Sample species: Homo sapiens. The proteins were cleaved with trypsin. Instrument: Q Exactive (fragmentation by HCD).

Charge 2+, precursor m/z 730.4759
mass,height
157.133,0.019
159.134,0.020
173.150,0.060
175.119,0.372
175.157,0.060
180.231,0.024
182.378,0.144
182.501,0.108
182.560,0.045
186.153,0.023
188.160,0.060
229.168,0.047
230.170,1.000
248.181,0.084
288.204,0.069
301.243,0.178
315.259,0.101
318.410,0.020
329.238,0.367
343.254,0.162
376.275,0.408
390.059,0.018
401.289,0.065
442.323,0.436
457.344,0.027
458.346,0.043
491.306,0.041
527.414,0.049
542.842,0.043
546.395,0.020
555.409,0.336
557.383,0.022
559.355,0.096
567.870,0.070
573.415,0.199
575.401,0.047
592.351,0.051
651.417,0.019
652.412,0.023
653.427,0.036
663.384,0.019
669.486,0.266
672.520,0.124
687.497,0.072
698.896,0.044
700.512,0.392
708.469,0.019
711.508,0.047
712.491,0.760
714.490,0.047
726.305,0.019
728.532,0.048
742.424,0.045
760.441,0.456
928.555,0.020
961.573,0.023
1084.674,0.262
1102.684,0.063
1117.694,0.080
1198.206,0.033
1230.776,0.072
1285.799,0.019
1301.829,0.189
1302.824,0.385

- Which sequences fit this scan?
  (+229.16)-LK(+229.16)PATDK(+229.16) [firm, 99%]

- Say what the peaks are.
  cleaved tag 230.170 | a1 315.259 | b1 343.254 | y1 376.275 | y2 491.306 | b6^2+ 542.842 | y6^2+ 559.355 | y3 592.351 | y4 663.384 | a2 672.520 | b2 700.512 | y5-H2O 742.424 | y5 760.441 | b6 1084.674 | y6 1117.694

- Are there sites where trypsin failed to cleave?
  There are none.

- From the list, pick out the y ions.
  y1, y2, y3, y4, y5 and y6.

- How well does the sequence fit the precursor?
  We calculate m/z 730.4762, so the error is -0.4 ppm.

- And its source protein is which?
  Calpastatin (CAST, P20810), residues 341 to 347.